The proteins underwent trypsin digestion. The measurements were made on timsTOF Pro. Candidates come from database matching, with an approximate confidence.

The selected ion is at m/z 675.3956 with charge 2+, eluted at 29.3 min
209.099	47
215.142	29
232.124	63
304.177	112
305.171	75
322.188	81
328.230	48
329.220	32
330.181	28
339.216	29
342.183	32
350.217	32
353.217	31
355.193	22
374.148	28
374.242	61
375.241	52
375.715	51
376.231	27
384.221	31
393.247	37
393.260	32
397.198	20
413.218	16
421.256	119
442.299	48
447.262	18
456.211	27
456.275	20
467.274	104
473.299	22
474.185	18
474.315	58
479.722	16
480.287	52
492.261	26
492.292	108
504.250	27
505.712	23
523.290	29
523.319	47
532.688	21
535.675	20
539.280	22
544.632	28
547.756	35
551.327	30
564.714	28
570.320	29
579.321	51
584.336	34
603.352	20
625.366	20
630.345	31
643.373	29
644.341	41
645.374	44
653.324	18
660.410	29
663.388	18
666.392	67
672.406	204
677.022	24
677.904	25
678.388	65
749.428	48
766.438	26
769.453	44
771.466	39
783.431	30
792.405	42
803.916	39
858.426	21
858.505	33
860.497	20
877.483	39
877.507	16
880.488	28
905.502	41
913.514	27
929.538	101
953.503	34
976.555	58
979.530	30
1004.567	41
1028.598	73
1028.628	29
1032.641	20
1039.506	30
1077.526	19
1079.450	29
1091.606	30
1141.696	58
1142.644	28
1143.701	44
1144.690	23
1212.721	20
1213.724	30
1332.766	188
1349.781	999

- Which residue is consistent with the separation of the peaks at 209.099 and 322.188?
  For a gap of 113.089, the match is leucine or isoleucine (L/I), with residue mass 113.084.

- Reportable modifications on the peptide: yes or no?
  Modifications to report: none.

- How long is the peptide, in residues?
  Number of residues: 13.

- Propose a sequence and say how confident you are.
  1. HALVASVAQVNLK (0.99)

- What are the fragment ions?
  374.242 y3 +NLK, 473.299 y4 +V, 672.406 y6 +AQ, 771.466 y7 +V, 858.505 y8 +S, 929.538 y9 +A, 1028.598 y10 +V, 1141.696 y11 +L, 1212.721 y12 +A, 209.099 b2 +HA, 322.188 b3 +L, 421.256 b4 +V, 492.292 b5 +A, 579.321 b6 +S, 678.388 b7 +V, 749.428 b8 +A, 877.483 b9 +Q, 976.555 b10 +V, 456.275 y4-NH3, 584.336 y5-NH3, 304.177 b3-H2O, 393.260 a4, 551.327 a6, 666.392 precursor-H2O++, 1349.781 precursor

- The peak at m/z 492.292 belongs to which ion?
  You are looking at b5 at m/z 492.292, which corresponds to the first 5 residues (HALVA), charge 1+.

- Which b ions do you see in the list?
  b2, b3, b4, b5, b6, b7, b8, b9 and b10.

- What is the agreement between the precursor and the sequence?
  Theoretical m/z = 675.3986, thus error = -4.5 ppm.